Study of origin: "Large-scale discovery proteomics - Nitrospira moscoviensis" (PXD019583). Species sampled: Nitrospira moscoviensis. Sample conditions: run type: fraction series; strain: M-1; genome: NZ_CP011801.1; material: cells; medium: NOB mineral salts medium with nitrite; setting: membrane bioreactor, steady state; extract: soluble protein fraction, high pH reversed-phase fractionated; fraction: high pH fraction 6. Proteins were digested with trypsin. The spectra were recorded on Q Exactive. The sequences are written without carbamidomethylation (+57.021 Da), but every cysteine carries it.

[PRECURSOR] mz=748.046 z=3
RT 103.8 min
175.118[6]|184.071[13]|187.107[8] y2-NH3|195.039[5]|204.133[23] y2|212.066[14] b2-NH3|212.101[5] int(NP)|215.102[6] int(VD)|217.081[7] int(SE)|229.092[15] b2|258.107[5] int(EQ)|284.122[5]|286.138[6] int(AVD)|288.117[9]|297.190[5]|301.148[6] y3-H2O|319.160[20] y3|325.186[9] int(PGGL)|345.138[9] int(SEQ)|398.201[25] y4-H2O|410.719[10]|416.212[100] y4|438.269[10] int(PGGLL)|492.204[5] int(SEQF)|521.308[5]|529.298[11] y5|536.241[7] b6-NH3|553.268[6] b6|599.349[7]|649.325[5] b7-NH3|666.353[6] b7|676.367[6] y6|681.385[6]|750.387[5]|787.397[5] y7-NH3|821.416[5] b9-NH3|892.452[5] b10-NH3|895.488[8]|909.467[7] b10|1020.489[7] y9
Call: NNPGGLLTAAVDVSEQFLPN[+0.9840]GK (very likely)
Mods: deamidation on N20
Elemental formula: C98H156N26O34
Calculated monoisotopic mass: 2241.1277 Da
Share of listed intensity explained: 81%
Backbone bonds with an ion: 10 of 21
Taxon: Nitrospira moscoviensis
Precursor neutral mass: 2241.116 Da